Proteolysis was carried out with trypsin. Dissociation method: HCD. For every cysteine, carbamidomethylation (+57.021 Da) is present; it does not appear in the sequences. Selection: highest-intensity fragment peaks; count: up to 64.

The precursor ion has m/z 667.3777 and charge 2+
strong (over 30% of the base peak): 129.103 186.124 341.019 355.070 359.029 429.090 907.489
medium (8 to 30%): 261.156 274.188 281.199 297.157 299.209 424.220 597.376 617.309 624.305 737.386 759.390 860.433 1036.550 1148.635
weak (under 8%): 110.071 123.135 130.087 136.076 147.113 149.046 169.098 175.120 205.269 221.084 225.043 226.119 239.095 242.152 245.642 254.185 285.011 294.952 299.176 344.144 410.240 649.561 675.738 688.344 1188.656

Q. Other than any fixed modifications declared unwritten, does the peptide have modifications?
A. The answer is no.

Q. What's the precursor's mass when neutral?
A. 1332.741 Da, found by subtracting 1.00728 from the m/z and multiplying the difference by 2.

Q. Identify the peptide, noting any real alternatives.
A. GKIQGIIAEYNK
Estimated confidence: very high, 99%
Other possibilities: n/a

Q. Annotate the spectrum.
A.
  129.103 y1-H2O+
  130.087 y1-NH3+
  136.076 immonium Y
  147.113 y1+
  169.098 b2-NH3+
  186.124 b2+
  261.156 y2+
  281.199 b3-H2O+
  299.209 b3+
  410.240 b4-NH3+
  424.220 y3+
  597.376 b6+
  624.305 y5+
  737.386 y6+
  907.489 y8+
  1148.635 y10+

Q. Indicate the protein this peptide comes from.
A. TBC1 domain family member 9 (TBC1D9, Q6ZT07), residues 117 to 128.